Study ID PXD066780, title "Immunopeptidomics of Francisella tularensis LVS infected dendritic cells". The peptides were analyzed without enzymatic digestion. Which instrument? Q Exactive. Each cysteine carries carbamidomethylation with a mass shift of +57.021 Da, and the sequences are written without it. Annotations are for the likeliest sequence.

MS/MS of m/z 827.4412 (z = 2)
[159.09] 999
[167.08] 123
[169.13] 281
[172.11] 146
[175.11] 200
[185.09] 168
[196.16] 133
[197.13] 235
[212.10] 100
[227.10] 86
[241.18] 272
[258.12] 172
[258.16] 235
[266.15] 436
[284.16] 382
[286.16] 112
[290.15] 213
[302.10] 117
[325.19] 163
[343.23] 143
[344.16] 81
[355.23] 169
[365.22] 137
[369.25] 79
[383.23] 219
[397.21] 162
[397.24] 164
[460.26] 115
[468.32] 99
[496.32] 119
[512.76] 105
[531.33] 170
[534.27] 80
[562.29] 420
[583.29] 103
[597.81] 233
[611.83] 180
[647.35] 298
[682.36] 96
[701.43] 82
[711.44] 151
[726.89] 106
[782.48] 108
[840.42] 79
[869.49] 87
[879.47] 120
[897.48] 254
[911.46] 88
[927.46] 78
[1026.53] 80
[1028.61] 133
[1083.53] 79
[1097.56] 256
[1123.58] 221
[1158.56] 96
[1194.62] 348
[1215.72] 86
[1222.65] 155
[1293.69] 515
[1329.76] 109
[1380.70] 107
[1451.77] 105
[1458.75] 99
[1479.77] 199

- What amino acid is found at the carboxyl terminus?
  G = glycine.

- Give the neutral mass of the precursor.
  1652.868 Da, i.e. (m/z − 1.00728) × 2.

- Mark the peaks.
  175.11 = y2; 1158.56 = y10; 197.13 = b2; 284.16 = b3; 383.23 = b4; 496.32 = b5; 897.48 = b8; 1123.58 = b10; 562.29 = b10++; 1222.65 = b11; 611.83 = b11++; 1293.69 = b12; 647.35 = b12++; 1479.77 = b13; 266.15 = b3-H2O; 365.22 = b4-H2O; 879.47 = b8-H2O; 169.13 = a2; 355.23 = a4; 468.32 = a5; 869.49 = a8; 1451.77 = a13; 167.08 = int. PS-H2O; 185.09 = int. PS; 227.10 = int. PE; 258.12 = int. AW; 258.16 = int. WV-CO; 286.16 = int. WV; 397.21 = int. PEVA; 397.24 = int. PSVI; 583.29 = int. PEVAW; 682.36 = int. PEVAWV; 159.09 = W immonium

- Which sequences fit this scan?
  VPSVIYTHPEVAWVG
Est. probability: 90%

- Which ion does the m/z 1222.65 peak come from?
  Assignment for m/z 1222.65: b11, i.e. the first 11 residues (VPSVIYTHPEV), charge 1+.

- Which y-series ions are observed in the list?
  y2 and y10.

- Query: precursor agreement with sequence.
  Calc. m/z 827.4354, error +7.0 ppm.

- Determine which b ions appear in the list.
  b2, b3, b4, b5, b8, b10, b11, b12 and b13.